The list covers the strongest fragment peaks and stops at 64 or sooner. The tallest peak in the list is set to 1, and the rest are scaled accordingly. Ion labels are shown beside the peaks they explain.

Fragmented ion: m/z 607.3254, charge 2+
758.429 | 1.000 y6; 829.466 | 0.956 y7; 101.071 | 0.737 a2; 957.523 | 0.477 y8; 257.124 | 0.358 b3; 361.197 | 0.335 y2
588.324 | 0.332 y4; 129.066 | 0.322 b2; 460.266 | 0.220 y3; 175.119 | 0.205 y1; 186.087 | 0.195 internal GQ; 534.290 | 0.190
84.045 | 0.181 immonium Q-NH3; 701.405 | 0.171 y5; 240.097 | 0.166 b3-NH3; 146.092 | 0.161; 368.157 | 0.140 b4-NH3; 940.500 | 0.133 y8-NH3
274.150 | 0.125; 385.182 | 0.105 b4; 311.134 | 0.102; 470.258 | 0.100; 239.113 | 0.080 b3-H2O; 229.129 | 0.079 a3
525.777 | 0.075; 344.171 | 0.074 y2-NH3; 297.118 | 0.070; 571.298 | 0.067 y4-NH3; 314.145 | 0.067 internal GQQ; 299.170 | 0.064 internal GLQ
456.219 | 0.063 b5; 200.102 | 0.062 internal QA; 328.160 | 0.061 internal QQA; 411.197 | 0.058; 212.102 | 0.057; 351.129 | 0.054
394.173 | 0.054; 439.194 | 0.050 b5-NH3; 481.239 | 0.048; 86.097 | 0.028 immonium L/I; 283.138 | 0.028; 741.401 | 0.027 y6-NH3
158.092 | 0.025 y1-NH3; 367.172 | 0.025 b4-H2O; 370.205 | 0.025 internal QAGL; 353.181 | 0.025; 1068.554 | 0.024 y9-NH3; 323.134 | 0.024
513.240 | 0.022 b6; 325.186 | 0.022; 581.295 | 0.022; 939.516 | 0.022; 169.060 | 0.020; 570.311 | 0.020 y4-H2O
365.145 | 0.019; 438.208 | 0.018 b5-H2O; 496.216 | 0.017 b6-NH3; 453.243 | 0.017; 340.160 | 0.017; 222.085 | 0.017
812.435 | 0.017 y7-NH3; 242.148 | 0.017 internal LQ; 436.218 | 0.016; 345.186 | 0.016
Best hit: AGQQAGLQVWR
Match probability: 99%
Runners-up: -
PTMs: none
Molecular formula: C53H84N18O15
Calculated mass: 1212.6364 Da
Share of listed intensity explained: 84%
Cleavages seen: 9 of 10
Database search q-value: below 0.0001
Species: Mus musculus
Observed mass: 1212.636 Da

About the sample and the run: The sample comes from Mus musculus. Experimental condition: strain: Pkd1 flox/flox; Pax8rtTA; TetOCre; material: primary kidney cell culture; extract: anti-Anks3 immunoprecipitate, 75 kDa gel band. Cleaved with trypsin. The experiment used Q Exactive Plus as its mass spectrometer.